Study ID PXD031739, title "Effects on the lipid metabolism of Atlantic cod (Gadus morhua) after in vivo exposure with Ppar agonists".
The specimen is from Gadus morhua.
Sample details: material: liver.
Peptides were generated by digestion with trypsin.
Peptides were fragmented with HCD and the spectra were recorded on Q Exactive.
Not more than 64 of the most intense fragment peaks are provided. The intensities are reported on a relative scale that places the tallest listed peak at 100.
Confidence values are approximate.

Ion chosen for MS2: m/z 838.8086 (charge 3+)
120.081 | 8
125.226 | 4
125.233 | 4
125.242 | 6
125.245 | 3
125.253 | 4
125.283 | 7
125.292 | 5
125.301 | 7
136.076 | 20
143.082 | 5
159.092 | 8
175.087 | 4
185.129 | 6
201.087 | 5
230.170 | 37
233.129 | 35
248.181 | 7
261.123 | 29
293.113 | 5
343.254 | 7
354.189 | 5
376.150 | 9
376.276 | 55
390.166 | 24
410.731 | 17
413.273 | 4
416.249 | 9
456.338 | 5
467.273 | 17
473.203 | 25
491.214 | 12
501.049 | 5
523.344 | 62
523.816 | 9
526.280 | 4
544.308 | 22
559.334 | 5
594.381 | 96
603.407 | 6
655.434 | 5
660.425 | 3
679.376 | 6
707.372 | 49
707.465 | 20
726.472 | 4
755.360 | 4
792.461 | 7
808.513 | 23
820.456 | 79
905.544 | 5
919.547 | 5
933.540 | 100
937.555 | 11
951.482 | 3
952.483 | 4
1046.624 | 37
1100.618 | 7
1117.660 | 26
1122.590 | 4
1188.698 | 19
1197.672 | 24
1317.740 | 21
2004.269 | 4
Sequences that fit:
- [TMT6plex]-WQYLLLAAEPYETIAFK[TMT6plex] (0.99)
PTMs: a TMT 6/10/11-plex tag on the N-terminus and a TMT 6/10/11-plex tag on K17
Chemical formula: C117[13C]8H186N22[15N]2O30
Monoisotopic mass: 2513.3976 Da
Mass error: +2.5 ppm
Cleavages seen: 16 of 16
Protein's organism: Gadus morhua
Precursor neutral mass: 2513.404 Da
Order not shown by the fragments: none
Fragment assignments:
b5	933.540
y3	594.381
b4	820.456
y2	523.344
y1	376.276
b3	707.372
b6	1046.624
intact tag	230.170
int. PY-CO	233.129
int. PY	261.123
b7	1117.660
int. EPY	390.166
y8	1197.672
y5	808.513
b2	544.308
b9	1317.740
y4	707.465
Y immonium	136.076
b8	1188.698
int. PYET	491.214
y6	937.555
b1	416.249
W immonium	159.092
F immonium	120.081
y7	1100.618
a4	792.461
int. LA	185.129
a3	679.376
a5	905.544
int. AE	201.087
int. YE	293.113
y6-H2O	919.547
int. AA	143.082